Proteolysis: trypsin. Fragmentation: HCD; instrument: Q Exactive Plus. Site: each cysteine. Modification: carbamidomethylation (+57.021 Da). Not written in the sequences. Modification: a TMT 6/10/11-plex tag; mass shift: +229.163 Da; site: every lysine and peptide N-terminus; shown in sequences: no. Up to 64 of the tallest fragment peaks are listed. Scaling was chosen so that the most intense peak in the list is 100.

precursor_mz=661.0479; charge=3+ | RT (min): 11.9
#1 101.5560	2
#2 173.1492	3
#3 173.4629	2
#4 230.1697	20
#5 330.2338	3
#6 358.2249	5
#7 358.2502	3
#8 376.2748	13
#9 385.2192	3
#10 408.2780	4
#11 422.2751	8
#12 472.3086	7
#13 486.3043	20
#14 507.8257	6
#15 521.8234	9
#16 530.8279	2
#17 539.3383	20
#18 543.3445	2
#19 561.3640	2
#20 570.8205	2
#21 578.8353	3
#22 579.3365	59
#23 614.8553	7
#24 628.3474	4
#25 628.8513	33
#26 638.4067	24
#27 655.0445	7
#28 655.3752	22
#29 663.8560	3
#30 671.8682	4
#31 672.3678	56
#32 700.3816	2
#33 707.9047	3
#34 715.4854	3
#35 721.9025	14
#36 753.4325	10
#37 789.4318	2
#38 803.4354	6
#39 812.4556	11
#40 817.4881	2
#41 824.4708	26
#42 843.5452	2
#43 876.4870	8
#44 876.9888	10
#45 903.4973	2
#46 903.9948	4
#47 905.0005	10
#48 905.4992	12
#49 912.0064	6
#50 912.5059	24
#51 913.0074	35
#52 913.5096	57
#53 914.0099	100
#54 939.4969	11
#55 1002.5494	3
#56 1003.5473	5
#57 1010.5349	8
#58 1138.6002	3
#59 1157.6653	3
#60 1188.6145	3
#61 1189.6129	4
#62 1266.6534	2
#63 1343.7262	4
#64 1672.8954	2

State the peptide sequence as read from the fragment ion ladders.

Charge 3+ and m/z 661.0479 put the neutral mass of the precursor at 1980.122 Da.

y ions, from the C-terminus, starting at water plus a proton (19.018):
y1 376.2748: +357.2570 = K(+229.16)
y2 539.3383: +163.0635 = Y
y3 638.4067: +99.0684 = V
y4 753.4325: +115.0258 = D
y5 824.4708: +71.0383 = A
y6 939.4969: +115.0261 = D
y7 1010.5349: +71.0380 = A
y8 1138.6002: +128.0653 = Q
y9 1266.6534: +128.0532 = Q
From the final y ion to the full peptide (MH+): 714.48 = a gap (could be K(+229.16) + Q, after taking off the terminal +229.16, in either order)

b series (read from the N-terminus; start 1.007, a proton):
b1 358.2249: +357.2176 = Q with the terminal +229.16
b2 715.4854: +357.2605 = K(+229.16)
b3 843.5452: +128.0598 = Q
b? 1157.6653: +314.1201 = a gap (could be Q + W, in either order)
b? 1343.7262: +186.0609 = a gap (could be W, or A + D, or E + G, in either order)
Remainder from the last b ion to MH+ minus water: 619.39 = a stretch of undetermined residues

The peptide in the match is QKQQADADVYK, at 1980.125 Da by calculation.

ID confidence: 0.99
Assigned peaks:
376.2748,y1
539.3383,y2
638.4067,y3
753.4325,y4
824.4708,y5
939.4969,y6
1010.5349,y7
1138.6002,y8
1266.6534,y9
812.4556,y10++
358.2249,b1
715.4854,b2
358.2502,b2++
843.5452,b3
422.2751,b3++
486.3043,b4++
521.8234,b5++
1157.6653,b6
579.3365,b6++
614.8553,b7++
1343.7262,b8
672.3678,b8++
721.9025,b9++
803.4354,b10++
570.8205,b6-NH3++
663.8560,b8-NH3++
330.2338,a1
655.0445,precursor-H2O+++
655.3752,precursor-NH3+++
230.1697,cleaved tag